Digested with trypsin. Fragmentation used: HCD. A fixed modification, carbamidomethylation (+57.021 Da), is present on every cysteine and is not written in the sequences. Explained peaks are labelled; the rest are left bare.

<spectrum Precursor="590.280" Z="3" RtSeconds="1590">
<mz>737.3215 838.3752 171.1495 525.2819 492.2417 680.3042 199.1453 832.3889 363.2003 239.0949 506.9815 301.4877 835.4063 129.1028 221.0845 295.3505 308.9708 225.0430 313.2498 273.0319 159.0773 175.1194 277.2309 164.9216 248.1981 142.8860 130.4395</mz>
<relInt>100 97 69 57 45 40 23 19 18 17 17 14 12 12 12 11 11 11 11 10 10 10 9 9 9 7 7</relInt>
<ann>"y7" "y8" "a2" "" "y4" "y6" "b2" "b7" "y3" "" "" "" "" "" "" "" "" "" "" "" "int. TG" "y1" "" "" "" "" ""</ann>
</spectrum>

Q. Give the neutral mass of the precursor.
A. Computed: 1767.818 Da. Method: (m/z − 1.00728) × 3.

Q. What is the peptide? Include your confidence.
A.
1. VVEKM(+15.99)DNVTGGMETSR, 0.99

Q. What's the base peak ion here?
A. Ion y7 is the peak at m/z 737.3215: the last 7 residues (GGMETSR), charge 1+.

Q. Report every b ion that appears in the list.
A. b2 and b7.

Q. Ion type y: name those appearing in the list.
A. y1, y3, y4, y6, y7 and y8.